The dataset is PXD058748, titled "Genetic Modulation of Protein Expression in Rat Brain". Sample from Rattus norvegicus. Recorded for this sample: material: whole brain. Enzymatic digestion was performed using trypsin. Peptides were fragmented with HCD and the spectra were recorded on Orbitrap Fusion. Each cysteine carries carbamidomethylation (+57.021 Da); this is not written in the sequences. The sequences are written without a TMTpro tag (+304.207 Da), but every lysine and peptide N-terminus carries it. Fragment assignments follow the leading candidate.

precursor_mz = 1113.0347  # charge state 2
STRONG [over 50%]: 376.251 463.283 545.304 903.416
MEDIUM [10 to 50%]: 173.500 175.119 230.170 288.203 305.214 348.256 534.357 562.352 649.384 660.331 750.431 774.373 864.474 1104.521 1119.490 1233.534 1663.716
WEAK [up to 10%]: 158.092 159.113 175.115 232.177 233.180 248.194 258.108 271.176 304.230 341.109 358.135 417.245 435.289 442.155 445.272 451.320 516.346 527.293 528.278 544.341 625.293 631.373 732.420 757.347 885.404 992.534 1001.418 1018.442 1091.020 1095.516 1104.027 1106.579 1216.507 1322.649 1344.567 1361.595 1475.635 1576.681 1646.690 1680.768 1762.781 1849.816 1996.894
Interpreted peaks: 158.092 = y1-NH3, 175.119 = y1, 258.108 = internal-QE, 271.176 = y2-NH3, 288.203 = y2, 305.214 = whole tag, 348.256 = a1, 358.135 = internal-NDQ, 376.251 = b1, 417.245 = y3, 435.289 = a2, 445.272 = b2-H2O, 463.283 = b2, 527.293 = y4-H2O, 528.278 = y4-NH3, 534.357 = a3, 544.341 = b3-H2O, 545.304 = y4, 562.352 = b3, 631.373 = b4-H2O, 649.384 = b4, 660.331 = y5, 732.420 = b5-H2O, 750.431 = b5, 757.347 = y6-NH3, 774.373 = y6, 864.474 = b6, 885.404 = y7-H2O, 903.416 = y7, 992.534 = b7, 1001.418 = y8-NH3, 1018.442 = y8, 1104.027 = prec-H2O^2, 1104.521 = prec-NH3^2, 1106.579 = b8, 1119.490 = y9, 1216.507 = y10-NH3, 1233.534 = y10, 1322.649 = b10, 1344.567 = y11-NH3, 1361.595 = y11, 1475.635 = y12, 1576.681 = y13, 1646.690 = y14-NH3, 1663.716 = y14, 1680.768 = b13, 1762.781 = y15, 1849.816 = y16
Putative IDs:
1. ASVSTNQNTDENDQELR (confidence 0.99)
Modified residues: only the fixed ones
Precursor mass error: +0.9 ppm
Order taken from the database: none